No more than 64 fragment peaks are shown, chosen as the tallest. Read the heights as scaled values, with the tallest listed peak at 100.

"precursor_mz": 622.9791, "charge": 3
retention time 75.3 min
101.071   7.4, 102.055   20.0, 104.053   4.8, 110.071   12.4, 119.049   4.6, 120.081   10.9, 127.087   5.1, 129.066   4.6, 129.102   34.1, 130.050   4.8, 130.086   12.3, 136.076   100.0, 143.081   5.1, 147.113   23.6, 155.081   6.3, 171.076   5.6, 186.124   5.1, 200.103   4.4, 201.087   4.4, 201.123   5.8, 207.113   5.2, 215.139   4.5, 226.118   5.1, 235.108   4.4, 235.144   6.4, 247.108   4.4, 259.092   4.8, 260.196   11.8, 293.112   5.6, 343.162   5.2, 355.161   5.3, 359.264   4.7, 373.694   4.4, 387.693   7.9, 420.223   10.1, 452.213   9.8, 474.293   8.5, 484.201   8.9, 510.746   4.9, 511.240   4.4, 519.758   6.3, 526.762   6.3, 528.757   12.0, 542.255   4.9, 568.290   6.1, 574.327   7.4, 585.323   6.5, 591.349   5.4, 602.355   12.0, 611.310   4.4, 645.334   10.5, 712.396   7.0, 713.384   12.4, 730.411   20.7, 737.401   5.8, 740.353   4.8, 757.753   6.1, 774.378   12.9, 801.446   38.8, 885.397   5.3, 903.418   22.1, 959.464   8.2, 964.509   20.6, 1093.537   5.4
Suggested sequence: YGKAPGAEEYAQQDVLK (very high, 99%)
Modified residues: none
Formula: C83H127N21O28
Calculated monoisotopic mass: 1865.9159 Da
Precursor error: -0.3 ppm
Explained intensity: 74%
Bonds covered: 11 of 16
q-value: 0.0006
Protein: 2',3'-cyclic-nucleotide 3'-phosphodiesterase (CNP, P09543)
Measured neutral mass: 1865.915 Da
Labelled peaks:
101.071   7.4 = imm. Q, 102.055   20.0 = imm. E, 104.053   4.8 = unassigned, 110.071   12.4 = unassigned, 119.049   4.6 = unassigned, 120.081   10.9 = unassigned, 127.087   5.1 = int PG-CO, 129.066   4.6 = int GA, 129.102   34.1 = y1-H2O, 130.050   4.8 = unassigned, 130.086   12.3 = y1-NH3, 136.076   100.0 = imm. Y, 143.081   5.1 = unassigned, 147.113   23.6 = y1, 155.081   6.3 = int PG, 171.076   5.6 = unassigned, 186.124   5.1 = int GK, 200.103   4.4 = int AQ, 201.087   4.4 = int AE, 201.123   5.8 = unassigned, 207.113   5.2 = int YA-CO, 215.139   4.5 = unassigned, 226.118   5.1 = int APG, 235.108   4.4 = int YA, 235.144   6.4 = unassigned, 247.108   4.4 = unassigned, 259.092   4.8 = int EE, 260.196   11.8 = y2, 293.112   5.6 = int EY, 343.162   5.2 = int QDV, 355.161   5.3 = int PGAE, 359.264   4.7 = y3, 373.694   4.4 = unassigned, 387.693   7.9 = b8^2, 420.223   10.1 = b4, 452.213   9.8 = b9^2, 474.293   8.5 = y4, 484.201   8.9 = int PGAEE, 510.746   4.9 = unassigned, 511.240   4.4 = unassigned, 519.758   6.3 = unassigned, 526.762   6.3 = unassigned, 528.757   12.0 = unassigned, 542.255   4.9 = unassigned, 568.290   6.1 = unassigned, 574.327   7.4 = unassigned, 585.323   6.5 = y5-NH3, 591.349   5.4 = unassigned, 602.355   12.0 = y5, 611.310   4.4 = unassigned, 645.334   10.5 = b7, 712.396   7.0 = y6-H2O, 713.384   12.4 = y6-NH3, 730.411   20.7 = y6, 737.401   5.8 = unassigned, 740.353   4.8 = unassigned, 757.753   6.1 = unassigned, 774.378   12.9 = b8, 801.446   38.8 = y7, 885.397   5.3 = unassigned, 903.418   22.1 = b9, 959.464   8.2 = unassigned, 964.509   20.6 = y8, 1093.537   5.4 = unassigned

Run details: Organism(s): Homo sapiens. The sample: material: brain; extract: sarkosyl-insoluble fraction; method: label-free LC-MS/MS, Q Exactive Plus. Proteins were proteolysed with trypsin. Ions fragmented via HCD.